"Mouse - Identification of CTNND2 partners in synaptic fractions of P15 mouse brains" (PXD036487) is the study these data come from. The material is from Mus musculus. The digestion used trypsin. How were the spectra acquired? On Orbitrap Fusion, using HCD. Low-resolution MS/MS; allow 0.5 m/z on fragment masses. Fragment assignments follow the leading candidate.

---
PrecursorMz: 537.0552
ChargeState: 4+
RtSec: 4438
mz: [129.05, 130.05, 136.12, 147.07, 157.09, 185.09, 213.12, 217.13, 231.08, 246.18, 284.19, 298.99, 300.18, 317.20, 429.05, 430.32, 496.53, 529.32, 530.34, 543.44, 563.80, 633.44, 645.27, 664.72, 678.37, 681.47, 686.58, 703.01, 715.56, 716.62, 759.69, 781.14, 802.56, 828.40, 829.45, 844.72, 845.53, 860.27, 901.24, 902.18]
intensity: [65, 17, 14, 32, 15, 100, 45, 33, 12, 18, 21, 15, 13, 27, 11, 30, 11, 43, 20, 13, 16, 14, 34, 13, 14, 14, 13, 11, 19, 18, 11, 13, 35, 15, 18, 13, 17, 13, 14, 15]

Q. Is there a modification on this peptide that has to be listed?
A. Negative.

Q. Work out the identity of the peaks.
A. y1+ = 147.07, y2+ = 246.18, y3+ = 317.20, y4+ = 430.32, y5+ = 529.32, y8+ = 829.45, y14++ = 781.14, y15+++ = 563.80, y17+++ = 645.27, y18+++ = 678.37, b2+ = 213.12, b13++ = 759.69, y1-H2O+ = 129.05, b7-NH3+ = 828.40, a2+ = 185.09, y5+ isotope = 530.34

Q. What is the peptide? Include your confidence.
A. LVMLKEMDKDLNSVVIAVK 99%

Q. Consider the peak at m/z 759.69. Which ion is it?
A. Ion: b13++. m/z: 759.69. Corresponds to the first 13 residues (LVMLKEMDKDLNS), charge 2+.

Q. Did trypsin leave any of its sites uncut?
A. Count: 2. Location: after K5 and K9.

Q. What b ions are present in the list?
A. b2 and b13.